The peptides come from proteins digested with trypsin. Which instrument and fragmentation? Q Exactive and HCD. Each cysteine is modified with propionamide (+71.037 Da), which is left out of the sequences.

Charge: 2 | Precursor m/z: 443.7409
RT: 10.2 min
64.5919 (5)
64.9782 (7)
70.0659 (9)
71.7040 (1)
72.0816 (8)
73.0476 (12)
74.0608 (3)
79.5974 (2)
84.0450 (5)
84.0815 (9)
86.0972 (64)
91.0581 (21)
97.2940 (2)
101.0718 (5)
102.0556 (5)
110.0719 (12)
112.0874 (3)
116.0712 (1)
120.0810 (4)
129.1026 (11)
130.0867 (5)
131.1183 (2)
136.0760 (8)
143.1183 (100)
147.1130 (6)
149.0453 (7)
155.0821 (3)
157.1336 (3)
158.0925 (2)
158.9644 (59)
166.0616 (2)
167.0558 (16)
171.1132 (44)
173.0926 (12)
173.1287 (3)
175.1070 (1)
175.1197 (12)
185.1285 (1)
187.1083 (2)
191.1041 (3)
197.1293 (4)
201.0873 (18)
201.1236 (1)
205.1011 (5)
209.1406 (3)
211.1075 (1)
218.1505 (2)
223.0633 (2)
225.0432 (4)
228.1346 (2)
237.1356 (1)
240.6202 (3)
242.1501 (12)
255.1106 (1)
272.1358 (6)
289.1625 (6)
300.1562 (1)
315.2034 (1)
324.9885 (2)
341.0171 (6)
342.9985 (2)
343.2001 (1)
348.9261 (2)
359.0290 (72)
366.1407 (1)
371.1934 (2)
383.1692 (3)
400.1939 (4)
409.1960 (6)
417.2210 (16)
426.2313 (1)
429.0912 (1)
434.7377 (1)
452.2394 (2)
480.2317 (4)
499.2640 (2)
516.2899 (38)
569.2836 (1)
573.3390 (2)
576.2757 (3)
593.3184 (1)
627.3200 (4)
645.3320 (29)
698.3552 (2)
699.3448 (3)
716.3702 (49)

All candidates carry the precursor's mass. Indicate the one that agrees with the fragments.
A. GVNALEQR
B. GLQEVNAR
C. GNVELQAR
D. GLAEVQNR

Candidate D.

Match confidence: 0.99
Annotation: 72.0816 Imm-V | 84.0450 Imm-E-H2O | 86.0972 Imm-L/I | 101.0718 Imm-Q | 102.0556 Imm-E | 112.0874 Imm-R-NH3 | 143.1183 a2+ | 157.1336 internal-LA-CO | 158.0925 y1-NH3+ | 171.1132 b2+ | 173.0926 internal-AE-CO | 175.1197 y1+ | 185.1285 internal-LA | 201.0873 internal-AE | 228.1346 internal-VQ | 242.1501 b3+ | 272.1358 y2-NH3+ | 289.1625 y2+ | 300.1562 internal-AEV | 343.2001 a4+ | 371.1934 b4+ | 400.1939 y3-NH3+ | 417.2210 y3+ | 434.7377 precursor-H2O++ | 499.2640 y4-NH3+ | 516.2899 y4+ | 627.3200 y5-H2O+ | 645.3320 y5+ | 698.3552 y6-H2O+ | 699.3448 y6-NH3+ | 716.3702 y6+